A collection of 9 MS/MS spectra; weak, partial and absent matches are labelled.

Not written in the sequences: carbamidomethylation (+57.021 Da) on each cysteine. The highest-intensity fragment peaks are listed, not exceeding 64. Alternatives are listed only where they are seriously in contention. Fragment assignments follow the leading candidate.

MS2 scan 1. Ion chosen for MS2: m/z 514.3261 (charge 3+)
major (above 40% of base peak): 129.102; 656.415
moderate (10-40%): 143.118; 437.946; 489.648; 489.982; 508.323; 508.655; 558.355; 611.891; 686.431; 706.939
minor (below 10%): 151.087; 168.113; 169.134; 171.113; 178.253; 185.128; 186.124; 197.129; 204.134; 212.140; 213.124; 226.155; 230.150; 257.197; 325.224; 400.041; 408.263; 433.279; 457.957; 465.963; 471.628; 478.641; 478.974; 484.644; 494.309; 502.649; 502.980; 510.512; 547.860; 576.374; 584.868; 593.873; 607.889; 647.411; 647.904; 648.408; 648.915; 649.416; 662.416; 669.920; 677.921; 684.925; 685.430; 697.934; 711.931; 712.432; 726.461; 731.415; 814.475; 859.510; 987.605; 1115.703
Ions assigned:
* 731.42 = y8
* 859.51 = y9
* 987.61 = y10
* 494.31 = y10 2+
* 1115.70 = y11
* 558.36 = y11 2+
* 607.89 = y12 2+
* 656.42 = y13 2+
* 437.95 = y13 3+
* 706.94 = y14 2+
* 471.63 = y14 3+
* 230.15 = b2
* 726.46 = b14 2+
* 647.41 = y13-H2O 2+
* 647.90 = y13-NH3 2+
* 697.93 = y14-H2O 2+
* 212.14 = b2-H2O
* 213.12 = b2-NH3
* 408.26 = b4-H2O
* 508.32 = p-H2O 3+
* 508.66 = p-NH3 3+
* 169.13 = internal PV-CO
* 197.13 = internal PV
* 257.20 = internal KK
* 325.22 = internal PVK
* 648.41 = y13-NH3 2+ isotope
Top candidate: KTPVKKKARKSAGAA (0.99)

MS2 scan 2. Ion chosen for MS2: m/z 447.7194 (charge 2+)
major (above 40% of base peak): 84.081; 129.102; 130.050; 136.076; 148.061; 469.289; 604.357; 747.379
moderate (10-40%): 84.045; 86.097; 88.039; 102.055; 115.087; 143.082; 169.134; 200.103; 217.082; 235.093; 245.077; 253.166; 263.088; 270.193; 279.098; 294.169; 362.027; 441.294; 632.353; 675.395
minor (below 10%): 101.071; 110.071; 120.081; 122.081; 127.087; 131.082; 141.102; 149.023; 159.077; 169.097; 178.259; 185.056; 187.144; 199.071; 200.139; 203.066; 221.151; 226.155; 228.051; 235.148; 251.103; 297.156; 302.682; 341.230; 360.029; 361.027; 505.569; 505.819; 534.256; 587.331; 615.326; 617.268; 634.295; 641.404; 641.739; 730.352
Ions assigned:
* 148.06 = y1
* 263.09 = y2
* 270.19 = b2
* 341.23 = b3
* 469.29 = b4
* 235.15 = b4 2+
* 632.35 = b5
* 747.38 = b6
* 130.05 = y1-H2O
* 245.08 = y2-H2O
* 253.17 = b2-NH3
* 615.33 = b5-NH3
* 730.35 = b6-NH3
* 441.29 = a4
* 604.36 = a5
* 200.10 = internal AQ
* 251.10 = internal YD-CO
* 279.10 = internal YD
* 84.05 = Imm-E-H2O
* 86.10 = Imm-L/I
* 88.04 = Imm-D
* 101.07 = Imm-Q
* 102.06 = Imm-E
* 136.08 = Imm-Y
Top candidate: IRAQYDE (0.99)

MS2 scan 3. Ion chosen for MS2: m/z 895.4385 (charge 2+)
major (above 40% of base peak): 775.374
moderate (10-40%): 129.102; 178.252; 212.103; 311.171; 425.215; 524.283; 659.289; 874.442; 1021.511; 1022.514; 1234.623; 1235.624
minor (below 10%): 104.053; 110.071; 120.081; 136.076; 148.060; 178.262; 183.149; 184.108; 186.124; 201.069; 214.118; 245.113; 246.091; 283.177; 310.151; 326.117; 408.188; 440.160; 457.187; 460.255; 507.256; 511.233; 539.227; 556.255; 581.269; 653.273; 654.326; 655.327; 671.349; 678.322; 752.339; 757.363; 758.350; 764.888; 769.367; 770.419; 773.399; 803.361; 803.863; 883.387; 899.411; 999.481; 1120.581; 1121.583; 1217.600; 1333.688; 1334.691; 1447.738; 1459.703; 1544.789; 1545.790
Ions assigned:
* 581.27 = y5
* 678.32 = y6
* 775.37 = y7
* 874.44 = y8
* 1021.51 = y9
* 1120.58 = y10
* 1234.62 = y11
* 1333.69 = y12
* 1447.74 = y13
* 1544.79 = y14
* 246.09 = b2
* 457.19 = b4
* 556.26 = b5
* 769.37 = b7
* 757.36 = y7-H2O
* 758.35 = y7-NH3
* 1217.60 = y11-NH3
* 326.12 = b3-NH3
* 440.16 = b4-NH3
* 539.23 = b5-NH3
* 653.27 = b6-NH3
* 752.34 = b7-NH3
* 899.41 = b8-NH3
* 184.11 = internal NP-CO
* 186.12 = internal NV-CO
* 212.10 = internal NP
* 214.12 = internal NV
* 311.17 = internal PNV
* 425.22 = internal NPNV
* 460.26 = internal VNVF
* 524.28 = internal PNVNV
* 671.35 = internal PNVNVF
* 104.05 = Imm-M
* 120.08 = Imm-F
* 1022.51 = y9 isotope
* 1121.58 = y10 isotope
* 1235.62 = y11 isotope
* 1334.69 = y12 isotope
Top candidate: MNPNVNVFVPPRDGFS (0.99)

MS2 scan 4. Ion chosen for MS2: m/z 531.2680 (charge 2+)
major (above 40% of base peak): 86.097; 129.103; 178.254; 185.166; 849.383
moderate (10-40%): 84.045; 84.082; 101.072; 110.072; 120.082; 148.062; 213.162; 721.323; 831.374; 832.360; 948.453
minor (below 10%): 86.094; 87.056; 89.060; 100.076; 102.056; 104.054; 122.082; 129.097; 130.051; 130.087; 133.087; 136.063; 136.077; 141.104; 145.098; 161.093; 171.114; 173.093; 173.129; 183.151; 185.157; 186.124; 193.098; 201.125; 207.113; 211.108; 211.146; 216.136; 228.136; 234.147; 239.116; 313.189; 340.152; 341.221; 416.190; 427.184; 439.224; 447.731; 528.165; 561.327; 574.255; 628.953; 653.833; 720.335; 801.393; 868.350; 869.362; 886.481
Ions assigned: none made
Top candidate: no peptide assigned

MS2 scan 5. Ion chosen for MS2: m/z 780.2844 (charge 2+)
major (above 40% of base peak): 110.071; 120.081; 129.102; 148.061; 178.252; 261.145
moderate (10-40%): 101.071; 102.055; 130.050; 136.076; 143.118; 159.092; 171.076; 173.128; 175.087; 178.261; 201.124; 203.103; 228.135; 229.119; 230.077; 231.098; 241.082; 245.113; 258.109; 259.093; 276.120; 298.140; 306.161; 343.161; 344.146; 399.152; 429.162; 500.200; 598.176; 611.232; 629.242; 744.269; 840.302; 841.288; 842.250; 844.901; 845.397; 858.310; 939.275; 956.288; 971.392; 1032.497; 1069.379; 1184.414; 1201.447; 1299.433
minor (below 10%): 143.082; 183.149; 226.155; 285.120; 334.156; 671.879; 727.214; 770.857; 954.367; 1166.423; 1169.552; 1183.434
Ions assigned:
* 148.06 = y1
* 261.15 = y2
* 231.10 = b2
* 598.18 = b5
* 727.21 = b6
* 842.25 = b7
* 956.29 = b8
* 1069.38 = b9
* 1184.41 = b10
* 1299.43 = b11
* 130.05 = y1-H2O
* 429.16 = b4-H3PO4
* 500.20 = b5-H3PO4
* 629.24 = b6-H3PO4
* 744.27 = b7-H3PO4
* 858.31 = b8-H3PO4
* 939.28 = b8-NH3
* 971.39 = b9-H3PO4
* 1201.45 = b11-H3PO4
* 203.10 = a2
* 343.16 = internal DNL
* 344.15 = internal LDD
* 102.06 = Imm-E
Top candidate: TES[Phospho]EAEDNLDDLE (0.90)

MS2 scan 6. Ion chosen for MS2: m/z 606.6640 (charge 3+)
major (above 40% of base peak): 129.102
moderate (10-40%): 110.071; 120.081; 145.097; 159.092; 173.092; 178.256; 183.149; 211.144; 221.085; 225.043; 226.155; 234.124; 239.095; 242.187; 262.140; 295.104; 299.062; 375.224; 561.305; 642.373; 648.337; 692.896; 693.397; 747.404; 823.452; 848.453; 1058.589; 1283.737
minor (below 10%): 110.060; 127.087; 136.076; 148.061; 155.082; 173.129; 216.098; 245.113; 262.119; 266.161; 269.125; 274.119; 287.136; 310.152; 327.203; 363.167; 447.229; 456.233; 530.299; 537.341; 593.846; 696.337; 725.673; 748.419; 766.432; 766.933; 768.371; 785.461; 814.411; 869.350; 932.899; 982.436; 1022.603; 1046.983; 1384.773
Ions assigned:
* 262.14 = y2
* 375.22 = y3
* 561.31 = y4
* 648.34 = y5
* 747.40 = y6
* 848.45 = y7
* 1058.59 = y9
* 593.85 = y10 2+
* 1283.74 = y11
* 642.37 = y11 2+
* 692.90 = y12 2+
* 766.43 = y13 2+
* 823.45 = y14 2+
* 173.09 = b2
* 287.14 = b3
* 245.11 = y2-NH3
* 155.08 = b2-H2O
* 269.13 = b3-H2O
* 145.10 = a2
* 327.20 = internal TPK
* 363.17 = internal TNF
* 537.34 = internal PKPIT
* 120.08 = Imm-F
* 159.09 = Imm-W
* 693.40 = y12 2+ isotope
* 766.93 = y13 2+ isotope
Top candidate: ATNFTPKPITVSWLKD (0.99)

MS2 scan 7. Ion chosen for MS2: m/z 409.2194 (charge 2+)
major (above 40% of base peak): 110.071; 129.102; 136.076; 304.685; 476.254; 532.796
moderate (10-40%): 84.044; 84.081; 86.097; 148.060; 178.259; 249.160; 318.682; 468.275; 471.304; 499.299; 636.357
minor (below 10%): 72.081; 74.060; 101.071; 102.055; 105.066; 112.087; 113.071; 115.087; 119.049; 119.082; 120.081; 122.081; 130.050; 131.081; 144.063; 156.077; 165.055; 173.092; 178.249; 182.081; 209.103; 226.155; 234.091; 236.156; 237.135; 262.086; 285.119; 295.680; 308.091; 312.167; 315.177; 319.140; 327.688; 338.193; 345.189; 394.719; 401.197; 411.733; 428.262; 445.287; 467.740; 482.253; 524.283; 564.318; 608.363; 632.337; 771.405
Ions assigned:
* 182.08 = y1
* 319.14 = y2
* 315.18 = b3
* 428.26 = b4
* 499.30 = b5
* 636.36 = b6
* 318.68 = b6 2+
* 131.08 = a2
* 471.30 = a5
* 608.36 = a6
* 86.10 = Imm-L/I
* 110.07 = Imm-H
* 112.09 = Imm-R-NH3
* 136.08 = Imm-Y
Top candidate: ASRLAHY (0.30)

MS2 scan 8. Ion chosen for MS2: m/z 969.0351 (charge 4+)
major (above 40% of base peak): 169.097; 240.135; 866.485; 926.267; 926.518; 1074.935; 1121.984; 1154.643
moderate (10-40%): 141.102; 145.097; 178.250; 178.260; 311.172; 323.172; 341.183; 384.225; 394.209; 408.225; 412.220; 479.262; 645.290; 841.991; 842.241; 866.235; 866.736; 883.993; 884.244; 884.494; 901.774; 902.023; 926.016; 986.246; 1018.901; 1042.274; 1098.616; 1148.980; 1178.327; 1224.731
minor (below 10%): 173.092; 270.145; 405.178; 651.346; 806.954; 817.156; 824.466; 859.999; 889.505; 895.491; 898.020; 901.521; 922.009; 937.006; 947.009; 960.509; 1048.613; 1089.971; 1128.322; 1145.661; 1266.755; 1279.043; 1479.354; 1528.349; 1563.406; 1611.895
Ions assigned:
* 1224.73 = y24 2+
* 1018.90 = y29 3+
* 1611.90 = y31 2+
* 1074.94 = y31 3+
* 1098.62 = y32 3+
* 1154.64 = y34 3+
* 1178.33 = y35 3+
* 173.09 = b2
* 270.15 = b3
* 341.18 = b4
* 412.22 = b5
* 651.35 = b8
* 926.02 = y19-NH3 2+
* 323.17 = b4-H2O
* 394.21 = b5-H2O
* 145.10 = a2
* 384.23 = a5
* 240.14 = internal APA
* 311.17 = internal APAA
* 408.23 = internal PAAPA
* 479.26 = internal PAAPAA
Top candidate: TAPAAPAAPAPAEKT[Phospho]PVKKKARKSAGAAKRKASGPPVSE (0.45)

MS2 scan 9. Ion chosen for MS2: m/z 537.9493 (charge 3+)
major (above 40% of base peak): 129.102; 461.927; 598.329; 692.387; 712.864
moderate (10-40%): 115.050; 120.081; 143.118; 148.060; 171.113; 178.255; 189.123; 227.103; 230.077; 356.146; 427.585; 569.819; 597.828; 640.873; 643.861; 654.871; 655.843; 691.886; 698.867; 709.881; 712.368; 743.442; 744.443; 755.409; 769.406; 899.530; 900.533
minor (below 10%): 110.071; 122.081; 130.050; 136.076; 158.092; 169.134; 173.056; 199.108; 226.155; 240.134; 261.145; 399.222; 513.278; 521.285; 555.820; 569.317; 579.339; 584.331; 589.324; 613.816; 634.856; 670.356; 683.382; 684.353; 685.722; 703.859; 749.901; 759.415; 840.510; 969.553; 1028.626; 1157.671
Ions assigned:
* 189.12 = y2
* 743.44 = y7
* 899.53 = y9
* 691.89 = y13 2+
* 115.05 = b2
* 230.08 = b3
* 712.37 = b14 2+
* 171.11 = y2-H2O
Top candidate: GGDPEEKGVDRLLGLG (0.90)

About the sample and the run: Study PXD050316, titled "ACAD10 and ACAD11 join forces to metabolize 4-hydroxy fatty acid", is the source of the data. The biological material was derived from Homo sapiens. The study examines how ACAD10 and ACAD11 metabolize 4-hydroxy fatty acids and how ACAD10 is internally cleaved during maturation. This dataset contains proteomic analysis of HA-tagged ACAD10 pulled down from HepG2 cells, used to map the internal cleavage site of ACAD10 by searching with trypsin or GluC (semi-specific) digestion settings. The sample: material: cell lysate affinity pull-down; extract: anti-HA pull-down. The digest was prepared with Glu-C. Instrument and fragmentation method: Orbitrap Fusion Lumos, HCD.